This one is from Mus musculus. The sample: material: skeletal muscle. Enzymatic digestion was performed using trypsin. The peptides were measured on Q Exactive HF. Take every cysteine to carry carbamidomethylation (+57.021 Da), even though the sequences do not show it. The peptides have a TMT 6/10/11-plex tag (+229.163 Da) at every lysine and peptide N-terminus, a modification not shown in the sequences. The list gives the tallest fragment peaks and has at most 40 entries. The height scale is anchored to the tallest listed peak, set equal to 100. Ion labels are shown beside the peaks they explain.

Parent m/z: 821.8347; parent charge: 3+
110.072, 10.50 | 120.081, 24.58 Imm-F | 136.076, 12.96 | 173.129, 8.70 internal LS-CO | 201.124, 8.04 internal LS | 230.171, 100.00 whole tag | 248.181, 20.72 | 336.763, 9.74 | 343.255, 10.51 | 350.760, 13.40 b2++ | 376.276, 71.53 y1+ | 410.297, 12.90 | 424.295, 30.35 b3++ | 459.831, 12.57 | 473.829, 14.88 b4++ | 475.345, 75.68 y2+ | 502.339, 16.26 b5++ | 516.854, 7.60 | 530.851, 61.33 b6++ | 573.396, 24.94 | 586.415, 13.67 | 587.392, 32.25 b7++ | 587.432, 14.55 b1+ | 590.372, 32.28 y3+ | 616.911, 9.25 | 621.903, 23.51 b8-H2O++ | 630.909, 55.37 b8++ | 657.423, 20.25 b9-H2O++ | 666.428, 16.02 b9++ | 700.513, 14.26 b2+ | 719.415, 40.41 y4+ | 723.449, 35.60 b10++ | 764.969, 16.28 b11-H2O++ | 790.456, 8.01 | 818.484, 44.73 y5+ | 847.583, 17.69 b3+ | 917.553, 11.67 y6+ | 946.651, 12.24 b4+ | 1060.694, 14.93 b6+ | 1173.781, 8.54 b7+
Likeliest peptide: KIFVGGLSANTVVEDVK
Est. probability: 99%
Formula: C104[13C]12H194N23[15N]3O31
Calculated monoisotopic mass: 2462.4717 Da
Share of listed intensity explained: 84%
Backbone bonds with an ion: 16 of 16
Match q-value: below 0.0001
Residues whose order the peaks leave open: none